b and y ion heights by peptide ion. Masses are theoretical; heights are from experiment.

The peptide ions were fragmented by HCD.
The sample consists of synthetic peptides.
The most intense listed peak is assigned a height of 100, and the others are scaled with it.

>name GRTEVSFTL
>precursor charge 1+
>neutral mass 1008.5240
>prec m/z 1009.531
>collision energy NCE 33
mz,abundance,Annotation
214.130,28,b2
233.150,21,y2
315.178,14,b3
444.220,100,b4
543.289,28,b5
630.321,21,b6
777.389,28,b7
878.437,34,b8
$$$$

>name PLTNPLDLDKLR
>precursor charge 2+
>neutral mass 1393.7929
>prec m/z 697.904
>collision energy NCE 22
mz,abundance,Annotation
175.119,11,y1
211.144,33,b2
288.203,5,y2
312.192,25,b3
416.298,29,y3
426.235,53,b4
485.290,9,y8++
523.287,4,b5
531.325,5,y4
542.311,16,y9++
592.835,100,y10++
636.372,5,b6
644.409,27,y5
649.377,25,y11++
751.398,20,b7
759.436,13,y6
864.483,2,b8
969.573,80,y8
979.509,15,b9
1083.616,24,y9
1107.604,4,b10
1184.663,35,y10
1220.688,4,b11
$$$$

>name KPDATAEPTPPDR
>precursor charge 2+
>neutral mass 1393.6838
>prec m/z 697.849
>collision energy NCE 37
mz,abundance,Annotation
175.119,46,y1
226.155,22,b2
341.182,5,b3
412.219,6,b4
484.251,29,y4
682.352,100,y6
713.346,12,b7
811.394,30,y7
882.432,33,y8
911.447,6,b9
983.479,29,y9
1054.516,42,y10
1169.543,42,y11
1266.596,73,y12
$$$$

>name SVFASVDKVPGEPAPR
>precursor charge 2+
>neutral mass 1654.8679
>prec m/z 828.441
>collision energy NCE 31
mz,abundance,Annotation
175.119,4,y1
187.108,14,b2
272.172,3,y2
334.176,15,b3
405.213,12,b4
440.262,28,y4
492.245,4,b5
626.338,7,y12++
661.857,7,y13++
706.341,4,b7
723.378,100,y7
735.391,31,y14++
822.447,25,y8
933.504,33,b9
950.542,19,y9
1065.569,34,y10
1164.637,16,y11
1216.621,4,b12
1251.669,15,y12
1322.706,8,y13
1469.775,3,y14
$$$$

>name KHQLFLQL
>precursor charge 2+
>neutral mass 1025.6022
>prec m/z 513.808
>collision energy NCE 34
mz,abundance,Annotation
132.102,58,y1
254.156,10,b4++
260.160,64,y2
266.161,46,b2
327.690,57,b5++
373.245,14,y3
384.232,78,b6++
394.220,32,b3
448.261,59,b7++
507.304,47,b4
520.313,5,y4
654.372,98,b5
767.456,100,b6
895.515,23,b7
$$$$

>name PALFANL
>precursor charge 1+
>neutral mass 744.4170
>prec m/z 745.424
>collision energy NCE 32
mz,abundance,Annotation
169.097,72,b2
246.145,16,y2
282.181,100,b3
429.250,36,b4
464.250,9,y4
500.287,21,b5
577.334,5,y5
614.330,8,b6
$$$$

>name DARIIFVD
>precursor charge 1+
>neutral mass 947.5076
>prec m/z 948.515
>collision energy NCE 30
mz,abundance,Annotation
187.071,5,b2
343.172,17,b3
456.257,7,b4
569.341,9,b5
716.409,20,b6
762.451,7,y6
815.477,48,b7
833.488,100,y7
$$$$

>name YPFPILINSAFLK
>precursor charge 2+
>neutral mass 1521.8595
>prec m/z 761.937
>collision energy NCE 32
mz,abundance,Annotation
147.113,13,y1
260.197,13,y2
261.123,87,b2
407.265,11,y3
408.192,31,b3
478.302,5,y4
505.245,4,b4
558.345,51,y10++
565.334,9,y5
618.329,4,b5
631.879,18,y11++
679.377,24,y6
680.405,7,y12++
731.413,4,b6
792.461,28,y7
844.497,3,b7
905.545,40,y8
958.540,2,b8
1018.630,16,y9
1045.572,1,b9
1115.682,100,y10
1262.751,26,y11
1359.803,2,y12
$$$$